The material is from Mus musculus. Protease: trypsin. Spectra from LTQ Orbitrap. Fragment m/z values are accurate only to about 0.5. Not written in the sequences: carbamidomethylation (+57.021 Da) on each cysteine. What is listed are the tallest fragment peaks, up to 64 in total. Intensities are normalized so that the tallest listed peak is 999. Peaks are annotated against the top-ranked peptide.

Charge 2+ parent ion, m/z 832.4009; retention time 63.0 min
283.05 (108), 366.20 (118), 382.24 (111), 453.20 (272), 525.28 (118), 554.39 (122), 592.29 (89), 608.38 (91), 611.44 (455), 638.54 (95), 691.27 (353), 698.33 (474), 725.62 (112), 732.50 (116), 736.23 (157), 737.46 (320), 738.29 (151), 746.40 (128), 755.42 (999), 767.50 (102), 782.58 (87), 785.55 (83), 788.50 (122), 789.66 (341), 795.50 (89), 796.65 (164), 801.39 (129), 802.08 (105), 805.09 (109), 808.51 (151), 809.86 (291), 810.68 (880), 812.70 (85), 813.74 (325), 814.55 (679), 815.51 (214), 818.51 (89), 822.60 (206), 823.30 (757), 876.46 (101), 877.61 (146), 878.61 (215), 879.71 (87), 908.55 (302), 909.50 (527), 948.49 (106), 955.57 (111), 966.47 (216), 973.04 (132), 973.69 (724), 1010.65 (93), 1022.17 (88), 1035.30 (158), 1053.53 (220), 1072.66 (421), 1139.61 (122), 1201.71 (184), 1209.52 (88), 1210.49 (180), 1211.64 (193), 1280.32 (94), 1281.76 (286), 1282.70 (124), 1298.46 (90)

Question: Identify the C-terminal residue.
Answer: R, arginine.

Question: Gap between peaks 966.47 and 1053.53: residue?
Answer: It works out to 87.06, which fits serine (S) (residue mass 87.03).

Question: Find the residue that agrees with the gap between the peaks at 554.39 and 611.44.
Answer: gap=57.05; residue=glycine (G); residue mass=57.02

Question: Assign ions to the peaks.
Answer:
366.20  y3+ +GQR(+6.02)
453.20  y4+ +S
554.39  y5+ +T
611.44  y6+ +G
698.33  y7+ +S
755.42  y8+ +G
973.69  y10+ +FA
1072.66  y11+ +V
1201.71  y12+ +E
592.29  b5+
691.27  b6+ +V
909.50  b8+ +FA
966.47  b9+ +G
1053.53  b10+ +S
1211.64  b12+ +GT
1298.46  b13+ +S
808.51  y9-H2O+
955.57  y10-H2O+
948.49  b9-H2O+
823.30  precursor-H2O++

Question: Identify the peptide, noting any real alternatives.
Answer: YDALEVFAGSGTSGQR(+6.02)
Estimated confidence: 99%
Next best: none found

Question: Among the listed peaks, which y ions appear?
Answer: y3, y4, y5, y6, y7, y8, y10, y11 and y12.

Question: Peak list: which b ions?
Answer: b5, b6, b8, b9, b10, b12 and b13.

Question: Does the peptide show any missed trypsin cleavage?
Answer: It has none.